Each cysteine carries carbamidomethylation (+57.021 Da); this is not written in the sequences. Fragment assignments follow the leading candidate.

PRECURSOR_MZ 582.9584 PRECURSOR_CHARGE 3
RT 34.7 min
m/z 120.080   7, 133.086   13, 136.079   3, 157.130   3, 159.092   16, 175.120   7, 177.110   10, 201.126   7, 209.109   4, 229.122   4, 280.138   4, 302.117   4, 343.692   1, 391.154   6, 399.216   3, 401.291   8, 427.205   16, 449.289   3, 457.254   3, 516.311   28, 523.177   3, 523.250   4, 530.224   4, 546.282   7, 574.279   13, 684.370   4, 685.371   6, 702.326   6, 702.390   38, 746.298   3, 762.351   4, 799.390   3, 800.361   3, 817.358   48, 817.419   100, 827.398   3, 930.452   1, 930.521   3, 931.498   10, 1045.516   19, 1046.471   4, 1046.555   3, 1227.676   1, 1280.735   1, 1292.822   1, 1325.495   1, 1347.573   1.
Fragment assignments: y1 (175.120), y3 (401.291), y4 (516.311), y5 (702.390), y6 (817.419), y7 (930.521), y8 (1045.516), b3 (280.138), b4 (427.205), b5 (574.279), b6 (702.326), b7 (817.358), b8 (930.452), b9^2+ (523.250), y5-H2O (684.370), y5-NH3 (685.371), a5 (546.282), internal DIDW (530.224), Imm-F (120.080), Imm-W (159.092)
Peptide: AHAFFQDIDWDLLR [0.99]
Mods: none
Chemical formula: C82H115N21O22
Theoretical neutral mass: 1745.8526 Da
Precursor mass error: +0.5 ppm
Residues whose order the peaks leave open: A1-A3

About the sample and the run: Recorded for this sample: organism: Schwanniomyces etchellsii; strain: CECT 11406; material: yeast cells. Protease used: trypsin. Acquired on TripleTOF 6600+.